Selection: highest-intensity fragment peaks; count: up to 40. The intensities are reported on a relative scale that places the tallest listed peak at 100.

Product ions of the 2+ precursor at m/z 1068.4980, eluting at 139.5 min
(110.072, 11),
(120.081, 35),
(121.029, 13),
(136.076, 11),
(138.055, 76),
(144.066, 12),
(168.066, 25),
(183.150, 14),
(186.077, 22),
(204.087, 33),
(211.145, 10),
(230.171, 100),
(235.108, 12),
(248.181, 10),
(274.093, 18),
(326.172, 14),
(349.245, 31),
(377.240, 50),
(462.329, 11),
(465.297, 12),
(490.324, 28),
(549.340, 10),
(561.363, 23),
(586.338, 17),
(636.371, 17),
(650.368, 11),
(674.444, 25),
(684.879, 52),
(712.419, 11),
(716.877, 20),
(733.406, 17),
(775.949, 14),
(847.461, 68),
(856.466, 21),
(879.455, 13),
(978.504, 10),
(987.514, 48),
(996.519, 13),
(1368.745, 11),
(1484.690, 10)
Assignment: [TMT6plex]-FLALM[Oxidation]REEGAS[Phospho]PLDFD, probability 90%
Mass error: -1.6 ppm
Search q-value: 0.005
Protein's organism: Mus musculus
Order not fixed by the main ion series: M5-D16
Fragment annotation: tag ion = 230.17; b1 = 377.24; imm(F) = 120.08; a1 = 349.25; b2 = 490.32; b4 = 674.44; b3 = 561.36; b11-H3PO4²⁺ = 716.88; int(PLD) = 326.17; b14-H3PO4²⁺ = 879.46; a2 = 462.33

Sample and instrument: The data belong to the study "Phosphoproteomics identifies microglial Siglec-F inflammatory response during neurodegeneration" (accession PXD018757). This sample is of Mus musculus origin. Recorded for this sample: method: TMT labelled, phosphopeptide enrichment, LC-MS/MS. Protease: trypsin. MS2 fragmentation method: HCD.